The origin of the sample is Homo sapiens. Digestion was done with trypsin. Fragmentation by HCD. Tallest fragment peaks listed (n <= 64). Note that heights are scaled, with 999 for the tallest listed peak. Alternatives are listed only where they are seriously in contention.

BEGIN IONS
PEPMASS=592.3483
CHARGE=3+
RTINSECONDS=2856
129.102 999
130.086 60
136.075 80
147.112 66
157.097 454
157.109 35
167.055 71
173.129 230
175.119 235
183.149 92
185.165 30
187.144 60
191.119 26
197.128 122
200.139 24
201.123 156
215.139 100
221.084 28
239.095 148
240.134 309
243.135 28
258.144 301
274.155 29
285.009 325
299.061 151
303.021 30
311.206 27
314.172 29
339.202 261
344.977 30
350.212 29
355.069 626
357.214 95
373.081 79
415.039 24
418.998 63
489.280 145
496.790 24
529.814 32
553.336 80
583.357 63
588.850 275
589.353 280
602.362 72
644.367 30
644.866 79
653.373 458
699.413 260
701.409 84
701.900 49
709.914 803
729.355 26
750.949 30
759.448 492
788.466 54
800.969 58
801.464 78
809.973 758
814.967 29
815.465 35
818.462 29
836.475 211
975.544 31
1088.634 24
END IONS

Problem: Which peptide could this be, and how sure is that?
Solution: [+43.0058]-ITVLEALRHPIQVSR (prob. 0.99)

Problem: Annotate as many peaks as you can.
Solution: 129.102 a1 | 157.097 b1 | 157.109 y1-H2O | 173.129 internal TV-CO | 175.119 y1 | 201.123 internal TV | 215.139 internal LE-CO | 240.134 b2-H2O | 243.135 internal LE | 258.144 b2 | 314.172 internal LEA | 339.202 b3-H2O | 350.212 y6^2 | 357.214 b3 | 489.280 y4 | 496.790 y8^2 | 529.814 b9-H2O^2 | 553.336 y9^2 | 588.850 y10^2 | 589.353 y10^2 isotope | 602.362 y5 | 644.367 y11-H2O^2 | 644.866 y11-NH3^2 | 653.373 y11^2 | 699.413 y6 | 709.914 y12^2 | 759.448 y13^2 | 800.969 b14^2 | 801.464 y14-NH3^2 | 809.973 y14^2 | 818.462 y7-H2O | 836.475 y7 | 975.544 y8-NH3 | 1088.634 y9-NH3